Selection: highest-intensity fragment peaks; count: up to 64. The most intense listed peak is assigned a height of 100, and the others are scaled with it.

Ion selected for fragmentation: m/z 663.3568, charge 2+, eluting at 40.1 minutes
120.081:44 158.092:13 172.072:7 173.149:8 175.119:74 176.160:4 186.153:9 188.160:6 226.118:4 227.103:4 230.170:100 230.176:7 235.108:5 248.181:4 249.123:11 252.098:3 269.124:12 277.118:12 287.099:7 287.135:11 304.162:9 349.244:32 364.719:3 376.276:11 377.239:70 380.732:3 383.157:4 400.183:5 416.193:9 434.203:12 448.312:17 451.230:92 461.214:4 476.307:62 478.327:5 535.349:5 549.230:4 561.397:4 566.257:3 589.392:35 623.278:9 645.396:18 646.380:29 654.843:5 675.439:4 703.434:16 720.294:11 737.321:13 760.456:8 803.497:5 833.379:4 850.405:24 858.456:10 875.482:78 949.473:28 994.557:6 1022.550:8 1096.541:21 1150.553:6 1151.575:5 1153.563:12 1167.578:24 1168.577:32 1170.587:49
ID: (+229.16)-FVLNGDFER, probability 0.99
Modified residues: a TMT 6/10/11-plex tag on the N-terminus; Monoisotopic mass: 1324.6978 Da; Error: +0.9 ppm; Share of listed intensity explained: 73%; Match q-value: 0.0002; From protein: Contactin-associated protein 1 (Cntnap1, P97846); Observed mass: 1324.699 Da
Peaks accounted for:
mz,ion
175.119,y1+ +R
304.162,y2+ +E
451.230,y3+ +F
566.257,y4+ +D
623.278,y5+ +G
737.321,y6+ +N
850.405,y7+ +L
949.473,y8+ +V
377.239,b1+ +(+229.16)-F
476.307,b2+ +V
589.392,b3+ +L
703.434,b4+ +N
760.456,b5+ +G
875.482,b6+ +D
1022.550,b7+ +F
158.092,y1-NH3+
287.135,y2-NH3+
434.203,y3-NH3+
549.230,y4-NH3+
720.294,y6-NH3+
833.379,y7-NH3+
858.456,b6-NH3+
349.244,a1+
448.312,a2+
561.397,a3+
675.439,a4+
994.557,a7+
654.843,precursor-NH3++
172.072,internal NG
249.123,internal FE-CO
277.118,internal FE
287.099,internal NGD
400.183,internal LNGD
120.081,immonium F
230.170,tag ion

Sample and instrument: Sample source (organism): Rattus norvegicus. The sample: material: whole brain. Protease for the digest: trypsin. Peptides were fragmented with HCD and the spectra were recorded on Orbitrap Fusion.